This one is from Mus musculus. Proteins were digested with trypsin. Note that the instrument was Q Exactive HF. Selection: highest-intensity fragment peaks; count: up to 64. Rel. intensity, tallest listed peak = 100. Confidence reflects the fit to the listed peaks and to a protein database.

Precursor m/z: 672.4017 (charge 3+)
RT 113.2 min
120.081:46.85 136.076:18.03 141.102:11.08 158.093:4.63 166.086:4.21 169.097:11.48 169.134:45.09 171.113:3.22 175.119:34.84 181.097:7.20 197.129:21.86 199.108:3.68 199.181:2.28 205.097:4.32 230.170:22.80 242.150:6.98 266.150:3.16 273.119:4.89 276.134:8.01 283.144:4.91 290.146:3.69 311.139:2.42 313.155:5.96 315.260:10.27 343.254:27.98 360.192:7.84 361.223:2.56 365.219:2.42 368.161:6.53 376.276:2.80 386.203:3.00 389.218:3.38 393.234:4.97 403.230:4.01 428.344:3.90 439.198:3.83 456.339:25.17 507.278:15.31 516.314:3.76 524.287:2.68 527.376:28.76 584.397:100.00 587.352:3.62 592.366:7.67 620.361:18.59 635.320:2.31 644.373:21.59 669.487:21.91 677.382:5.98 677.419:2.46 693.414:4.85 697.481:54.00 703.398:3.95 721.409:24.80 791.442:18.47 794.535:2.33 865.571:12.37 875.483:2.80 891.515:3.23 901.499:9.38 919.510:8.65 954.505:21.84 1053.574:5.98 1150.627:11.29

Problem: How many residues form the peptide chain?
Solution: Length: 17 residues.

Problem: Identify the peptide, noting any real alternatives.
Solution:
- (tmt)-LLAGIPAPVYFGALIDR - 0.99

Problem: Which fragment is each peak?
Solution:
imm F	120.081
imm Y	136.076
PA-CO internal	141.102
y1-NH3	158.093
PA internal	169.097
PV-CO internal	169.134
GI internal	171.113
y1	175.119
PV internal	197.129
FG internal	205.097
tag ion	230.170
LAG internal	242.150
PAP internal	266.150
y2-NH3	273.119
FGA internal	276.134
YF-CO internal	283.144
y2	290.146
YF internal	311.139
a1	315.260
b1	343.254
PVY internal	360.192
PAPV internal	365.219
YFG internal	368.161
y3-NH3	386.203
FGAL internal	389.218
y3	403.230
a2	428.344
YFGA internal	439.198
b2	456.339
y4	516.314
b3	527.376
b4	584.397
y5	587.352
PVYFGA internal	635.320
y6	644.373
a5	669.487
b5	697.481
y7	791.442
b6	794.535
b7	865.571
y8	954.505
y9	1053.574
y10	1150.627